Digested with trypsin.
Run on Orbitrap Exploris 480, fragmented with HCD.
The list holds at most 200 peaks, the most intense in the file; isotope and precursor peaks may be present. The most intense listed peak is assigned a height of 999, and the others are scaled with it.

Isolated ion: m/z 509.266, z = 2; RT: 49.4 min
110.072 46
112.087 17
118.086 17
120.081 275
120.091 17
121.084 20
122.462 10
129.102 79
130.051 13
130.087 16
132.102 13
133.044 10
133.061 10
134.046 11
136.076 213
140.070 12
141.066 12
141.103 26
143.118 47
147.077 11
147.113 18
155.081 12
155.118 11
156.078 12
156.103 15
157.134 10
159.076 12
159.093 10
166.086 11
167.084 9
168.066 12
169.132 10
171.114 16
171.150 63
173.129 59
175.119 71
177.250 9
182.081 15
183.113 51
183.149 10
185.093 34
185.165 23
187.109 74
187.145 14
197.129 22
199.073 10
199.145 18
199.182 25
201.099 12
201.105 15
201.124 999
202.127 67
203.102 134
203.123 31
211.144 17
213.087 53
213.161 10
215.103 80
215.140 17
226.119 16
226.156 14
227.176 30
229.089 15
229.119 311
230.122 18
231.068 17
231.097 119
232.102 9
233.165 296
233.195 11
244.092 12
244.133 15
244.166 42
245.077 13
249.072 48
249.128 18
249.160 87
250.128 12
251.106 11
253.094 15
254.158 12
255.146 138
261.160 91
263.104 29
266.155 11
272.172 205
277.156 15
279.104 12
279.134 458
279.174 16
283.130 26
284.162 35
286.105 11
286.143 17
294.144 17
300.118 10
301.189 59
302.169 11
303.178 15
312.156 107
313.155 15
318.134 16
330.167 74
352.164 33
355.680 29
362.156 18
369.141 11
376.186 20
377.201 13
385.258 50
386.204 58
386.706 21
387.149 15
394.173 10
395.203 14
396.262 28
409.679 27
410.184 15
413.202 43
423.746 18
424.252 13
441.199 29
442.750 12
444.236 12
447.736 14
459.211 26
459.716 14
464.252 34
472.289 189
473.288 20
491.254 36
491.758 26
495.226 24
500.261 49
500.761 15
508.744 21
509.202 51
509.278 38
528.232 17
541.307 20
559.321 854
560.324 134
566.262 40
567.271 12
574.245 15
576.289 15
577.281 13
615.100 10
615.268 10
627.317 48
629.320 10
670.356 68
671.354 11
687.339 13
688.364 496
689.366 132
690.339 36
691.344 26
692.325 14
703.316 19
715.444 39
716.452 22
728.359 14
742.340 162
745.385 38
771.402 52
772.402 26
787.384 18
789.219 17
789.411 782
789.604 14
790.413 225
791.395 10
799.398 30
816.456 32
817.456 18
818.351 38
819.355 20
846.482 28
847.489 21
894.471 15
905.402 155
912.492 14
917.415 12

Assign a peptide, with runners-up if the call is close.
DLTESSIPR
How sure: confident, 99%

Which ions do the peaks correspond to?
201.124 = a2; 559.321 = y5; 789.411 = y7; 688.364 = y6; 229.119 = b2; 790.413 = y7 isotope; 272.172 = y2; 472.289 = y4; 255.146 = y2-NH3; 203.102 = internal TE-CO; 560.324 = y5 isotope; 689.366 = y6 isotope; 231.097 = internal TE; 312.156 = b3-H2O; 330.167 = b3; 175.119 = y1; 670.356 = y6-H2O; 202.127 = a2 isotope; 386.204 = y7-H2O++; 213.087 = internal TE-H2O; 771.402 = y7-H2O; 385.258 = y3; 500.261 = parent-H2O++; 441.199 = b4-H2O; 772.402 = y7-H2O isotope; 459.211 = b4; 197.129 = internal LT-H2O; 386.706 = y7-H2O++ isotope; 473.288 = y4 isotope; 541.307 = y5-H2O; 230.122 = b2 isotope; 215.140 = internal LT; 211.144 = internal IP; 528.232 = b5-H2O; 112.087 = imm(R-NH3); 500.761 = parent-H2O++ isotope; 187.145 = internal LT-CO; 442.750 = y8-H2O++; 671.354 = y6-H2O isotope; 302.169 = a3; 615.268 = b6-H2O; 183.149 = internal IP-CO; 232.102 = internal TE isotope

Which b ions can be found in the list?
b2, b3 and b4.

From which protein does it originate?
Motile sperm domain-containing 2 (mospd2, A0A2R8QKX7), residues 85 to 93.

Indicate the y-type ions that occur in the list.
y1, y2, y3, y4, y5, y6 and y7.